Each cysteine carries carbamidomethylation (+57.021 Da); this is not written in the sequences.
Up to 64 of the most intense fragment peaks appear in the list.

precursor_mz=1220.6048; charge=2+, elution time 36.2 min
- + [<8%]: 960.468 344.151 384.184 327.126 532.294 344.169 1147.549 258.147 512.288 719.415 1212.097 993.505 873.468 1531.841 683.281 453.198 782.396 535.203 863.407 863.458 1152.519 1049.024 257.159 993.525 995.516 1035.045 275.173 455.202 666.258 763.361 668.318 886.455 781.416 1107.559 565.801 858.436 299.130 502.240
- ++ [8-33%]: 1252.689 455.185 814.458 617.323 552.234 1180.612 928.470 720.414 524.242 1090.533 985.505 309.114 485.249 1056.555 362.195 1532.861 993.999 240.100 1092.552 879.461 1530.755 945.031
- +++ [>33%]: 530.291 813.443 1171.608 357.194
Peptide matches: {"(pyro)-QSQQPMKPIS(ph)PVKDPVSPASQK": "99%"}
PTMs: cyclisation to pyroglutamate on the N-terminus and phosphorylation on S10 | Elemental formula: C103H171N28O36PS | Calculated monoisotopic mass: 2439.1869 Da | Error: +3.3 ppm | Intensity explained: 70% | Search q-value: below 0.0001 | From protein: TP53-binding protein 1 (TP53BP1, Q12888) | Position in protein: 1085-1106 | Observed mass: 2439.195 Da | Order not shown by the fragments: Q1-Q3, K7-S10, P11-V12, P15-V16, P18-S20
Interpreted peaks: 257.159 -> y2-H2O, 258.147 -> y2-NH3, 275.173 -> y2, 299.130 -> a3, 309.114 -> b3-H2O, 327.126 -> b3, 357.194 -> int(PMK), 384.184 -> int(PASQ), 455.185 -> b4, 485.249 -> int(QPMK), 512.288 -> y5-H2O, 524.242 -> a5, 530.291 -> y5, 552.234 -> b5, 617.323 -> y6, 666.258 -> b6-NH3, 683.281 -> b6, 813.443 -> y8, 863.458 -> b16-H3PO4 2+, 879.461 -> y16 2+, 928.470 -> y9, 993.505 -> y18 2+, 993.999 -> y18 2+ isotope, 1049.024 -> y19-NH3 2+, 1056.555 -> y10, 1090.533 -> b10-H3PO4, 1147.549 -> b21 2+, 1171.608 -> prec-H3PO4 2+, 1212.097 -> prec-NH3 2+, 1252.689 -> y12, 1531.841 -> y15-H3PO4

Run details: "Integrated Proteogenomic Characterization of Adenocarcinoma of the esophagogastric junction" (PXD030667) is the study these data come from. Sample organism: Homo sapiens. Digestion: trypsin. Which instrument? autoflex.